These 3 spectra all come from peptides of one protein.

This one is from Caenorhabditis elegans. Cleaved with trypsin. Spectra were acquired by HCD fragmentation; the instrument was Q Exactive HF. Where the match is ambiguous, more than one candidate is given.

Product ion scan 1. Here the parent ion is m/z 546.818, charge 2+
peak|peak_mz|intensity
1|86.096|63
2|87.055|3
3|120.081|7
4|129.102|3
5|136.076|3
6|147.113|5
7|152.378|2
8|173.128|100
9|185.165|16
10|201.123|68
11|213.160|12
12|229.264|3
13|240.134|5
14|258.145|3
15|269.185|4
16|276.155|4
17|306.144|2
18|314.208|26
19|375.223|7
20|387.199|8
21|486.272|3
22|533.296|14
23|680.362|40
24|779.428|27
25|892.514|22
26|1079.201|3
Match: SLLVFGTVEK
Match confidence: very high, 99%
Explained peaks:
  86.096 Imm-L/I
  120.081 Imm-F
  129.102 y1-H2O
  147.113 y1
  173.128 a2
  185.165 internal LV-CO
  201.123 b2
  213.160 internal LV
  258.145 y2-H2O
  276.155 y2
  306.144 internal FGT
  314.208 b3
  375.223 y3
  533.296 y5
  680.362 y6
  779.428 y7
  892.514 y8

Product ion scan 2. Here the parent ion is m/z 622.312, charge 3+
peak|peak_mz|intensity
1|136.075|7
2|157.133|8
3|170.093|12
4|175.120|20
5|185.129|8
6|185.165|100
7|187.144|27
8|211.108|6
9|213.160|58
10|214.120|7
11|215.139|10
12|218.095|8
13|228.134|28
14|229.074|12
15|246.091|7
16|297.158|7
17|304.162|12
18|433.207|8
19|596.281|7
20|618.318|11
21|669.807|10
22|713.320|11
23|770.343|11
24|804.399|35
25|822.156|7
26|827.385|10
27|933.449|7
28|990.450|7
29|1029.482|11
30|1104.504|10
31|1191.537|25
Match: IVLNSFSNGEWGKEER
Match confidence: very high, 99%
Explained peaks:
  175.120 y1
  185.165 a2
  213.160 b2
  228.134 internal LN
  304.162 y2
  433.207 y3
  596.281 y10²⁺
  618.318 y5
  669.807 y11²⁺
  713.320 y12²⁺
  770.343 y13²⁺
  804.399 y6
  933.449 y7
  990.450 y8
  1104.504 y9
  1191.537 y10

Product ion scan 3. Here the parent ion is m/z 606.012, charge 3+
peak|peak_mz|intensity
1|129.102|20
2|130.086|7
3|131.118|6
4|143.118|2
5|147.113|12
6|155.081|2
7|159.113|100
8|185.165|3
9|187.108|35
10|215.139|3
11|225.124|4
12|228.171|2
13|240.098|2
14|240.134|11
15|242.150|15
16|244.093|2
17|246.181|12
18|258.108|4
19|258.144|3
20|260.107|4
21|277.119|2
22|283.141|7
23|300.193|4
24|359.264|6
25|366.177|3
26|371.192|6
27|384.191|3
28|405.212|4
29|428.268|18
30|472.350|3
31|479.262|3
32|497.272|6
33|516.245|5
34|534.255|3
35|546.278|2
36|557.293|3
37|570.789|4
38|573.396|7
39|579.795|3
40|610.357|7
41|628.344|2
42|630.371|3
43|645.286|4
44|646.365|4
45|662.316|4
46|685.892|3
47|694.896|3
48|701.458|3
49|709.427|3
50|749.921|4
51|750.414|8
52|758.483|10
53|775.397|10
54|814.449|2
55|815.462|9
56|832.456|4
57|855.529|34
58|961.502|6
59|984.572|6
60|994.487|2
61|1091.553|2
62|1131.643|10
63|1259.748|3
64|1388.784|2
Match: SVLQEKFEPGQTLIVK
Match confidence: very high, 99%
Explained peaks:
  129.102 y1-H2O
  130.086 y1-NH3
  147.113 y1
  155.081 internal PG
  159.113 a2
  187.108 b2
  215.139 internal TL
  228.171 y2-H2O
  240.098 internal QE-H2O
  240.134 internal EK-H2O
  242.150 internal LQ
  246.181 y2
  258.108 internal QE
  258.144 internal EK
  277.119 internal FE
  283.141 internal PGQ
  300.193 b3
  359.264 y3
  371.192 internal LQE
  384.191 internal PGQT
  405.212 internal EKF
  428.268 y8²⁺
  472.350 y4
  497.272 internal PGQTL
  534.255 internal EKFE
  557.293 b5
  573.396 y5
  610.357 internal PGQTLI
  630.371 y11²⁺
  685.892 y12-H2O²⁺
  694.896 y12²⁺
  701.458 y6
  749.921 y13-H2O²⁺
  750.414 y13-NH3²⁺
  758.483 y7
  814.449 b7-H2O
  815.462 y14²⁺
  832.456 b7
  855.529 y8
  961.502 b8
  984.572 y9
  1131.643 y10
  1259.748 y11
  1388.784 y12

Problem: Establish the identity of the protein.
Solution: 32 kDa beta-galactoside-binding lectin (lec-1, P36573).

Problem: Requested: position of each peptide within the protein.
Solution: SVLQEKFEPGQTLIVK (15-30), IVLNSFSNGEWGKEER (69-84), SLLVFGTVEK (165-174).

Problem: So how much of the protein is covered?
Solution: Covered: 42 of 279 residues = 15%.